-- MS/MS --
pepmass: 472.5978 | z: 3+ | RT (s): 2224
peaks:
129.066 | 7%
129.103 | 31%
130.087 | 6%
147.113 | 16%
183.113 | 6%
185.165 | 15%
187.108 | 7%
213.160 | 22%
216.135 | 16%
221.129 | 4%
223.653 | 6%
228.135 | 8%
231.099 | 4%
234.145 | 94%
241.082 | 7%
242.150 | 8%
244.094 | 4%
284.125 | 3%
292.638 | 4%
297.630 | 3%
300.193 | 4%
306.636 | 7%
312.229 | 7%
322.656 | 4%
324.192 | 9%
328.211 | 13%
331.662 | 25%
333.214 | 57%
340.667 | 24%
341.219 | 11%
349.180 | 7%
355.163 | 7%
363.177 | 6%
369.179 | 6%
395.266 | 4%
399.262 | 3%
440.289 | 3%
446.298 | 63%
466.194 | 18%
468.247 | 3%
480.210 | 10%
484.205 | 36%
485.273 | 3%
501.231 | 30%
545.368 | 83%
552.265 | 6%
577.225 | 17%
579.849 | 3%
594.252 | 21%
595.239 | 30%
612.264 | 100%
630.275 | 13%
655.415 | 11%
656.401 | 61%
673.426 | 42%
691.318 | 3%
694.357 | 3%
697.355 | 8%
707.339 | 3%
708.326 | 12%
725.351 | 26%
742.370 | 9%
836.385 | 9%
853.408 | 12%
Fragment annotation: y1 +K = 147.113, y2 +S = 234.145, y3 +V = 333.214, y4 +L = 446.298, y4 2+ = 223.653, y5 +V = 545.368, y6 +Q = 673.426, b5 = 630.275, y1-H2O = 129.103, y1-NH3 = 130.087, y2-H2O = 216.135, y6-H2O = 655.415, y6-NH3 = 656.401, y6-H2O 2+ = 328.211, b2-H2O = 241.082, b3-H2O = 369.179, b4-H2O = 484.205, b5-H2O = 612.264, b5-H2O 2+ = 306.636, b6-H2O = 725.351, b6-H2O 2+ = 363.177, b7-H2O = 853.408, a2 = 231.099, int VL-CO = 185.165, int VS = 187.108, int VL = 213.160, int QV = 228.135, int QL = 242.150, int DQ = 244.094, int LVS = 300.193, int VLV = 312.229, int LQV = 341.219, int VLVS = 399.262, int QVLV = 440.289, int KDQL = 485.273, int EKDQ = 501.231
Peptide candidates:
1. EEKDQLQVLVSK (very strong, 99%)
Modified residues: none; Formula: C61H106N16O22; Calculated mass: 1414.7668 Da; Precursor error: +3.4 ppm; Intensity explained: 76%; Protein's organism: Homo sapiens; Residues whose order the peaks leave open: E1-Q5

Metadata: Species of origin: Homo sapiens. The sample was digested using trypsin. Note that fragmentation was by HCD.